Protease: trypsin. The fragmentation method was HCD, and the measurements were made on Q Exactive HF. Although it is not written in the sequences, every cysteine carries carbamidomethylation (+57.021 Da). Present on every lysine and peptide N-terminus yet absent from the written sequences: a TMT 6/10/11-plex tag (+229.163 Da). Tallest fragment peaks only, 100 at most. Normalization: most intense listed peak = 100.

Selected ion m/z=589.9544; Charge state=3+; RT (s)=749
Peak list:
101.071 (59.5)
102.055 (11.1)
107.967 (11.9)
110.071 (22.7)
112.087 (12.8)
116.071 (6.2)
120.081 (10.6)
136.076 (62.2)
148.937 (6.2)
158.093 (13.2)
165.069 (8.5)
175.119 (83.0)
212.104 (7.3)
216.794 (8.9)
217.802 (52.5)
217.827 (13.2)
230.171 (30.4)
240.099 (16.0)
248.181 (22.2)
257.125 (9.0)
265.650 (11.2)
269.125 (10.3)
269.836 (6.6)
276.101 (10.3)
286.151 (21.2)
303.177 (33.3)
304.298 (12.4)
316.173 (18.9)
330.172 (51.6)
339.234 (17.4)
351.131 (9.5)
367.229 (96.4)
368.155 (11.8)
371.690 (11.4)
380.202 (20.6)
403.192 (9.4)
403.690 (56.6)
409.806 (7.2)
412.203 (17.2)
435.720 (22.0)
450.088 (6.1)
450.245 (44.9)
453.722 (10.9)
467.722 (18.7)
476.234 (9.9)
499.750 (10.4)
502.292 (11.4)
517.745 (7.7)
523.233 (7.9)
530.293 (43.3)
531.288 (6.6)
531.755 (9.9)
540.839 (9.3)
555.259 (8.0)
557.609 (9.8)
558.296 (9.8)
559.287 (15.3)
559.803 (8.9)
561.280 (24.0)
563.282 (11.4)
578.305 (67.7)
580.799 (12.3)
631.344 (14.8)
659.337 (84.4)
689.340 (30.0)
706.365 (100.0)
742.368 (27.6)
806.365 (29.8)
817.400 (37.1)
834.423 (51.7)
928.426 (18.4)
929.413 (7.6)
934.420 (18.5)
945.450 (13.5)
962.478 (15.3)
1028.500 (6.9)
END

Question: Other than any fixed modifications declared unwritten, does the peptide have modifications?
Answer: Yes. To report: oxidation on M4.

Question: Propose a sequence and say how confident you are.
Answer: HYEM[+15.9949]QQQQFQR, firm

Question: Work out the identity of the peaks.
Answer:
175.119: y1+
303.177: y2+
450.245: y3+
578.305: y4+
706.365: y5+
834.423: y6+
962.478: y7+
555.259: y8++
367.229: b1+
530.293: b2+
265.650: b2++
659.337: b3+
330.172: b3++
806.365: b4+
403.690: b4++
934.420: b5+
467.722: b5++
531.755: b6++
158.093: y1-NH3+
286.151: y2-NH3+
561.280: y4-NH3+
689.340: y5-NH3+
817.400: y6-NH3+
945.450: y7-NH3+
742.368: b4-CH4SO+
523.233: b6-NH3++
339.234: a1+
502.292: a2+
631.344: a3+
257.125: int(QQ)
276.101: int(M[+15.9949]Q)
101.071: imm. Q
102.055: imm. E
110.071: imm. H
112.087: imm. R-NH3
120.081: imm. F
136.076: imm. Y
230.171: tag ion

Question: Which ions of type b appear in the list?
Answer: b1, b2, b3, b4, b5 and b6.

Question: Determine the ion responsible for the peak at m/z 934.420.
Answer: The m/z 934.420 peak is b5+, meaning the first 5 residues (HYEMQ), charge 1+.

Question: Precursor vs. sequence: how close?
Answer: By calculation the m/z is 589.9527, which means an error of +3.0 ppm.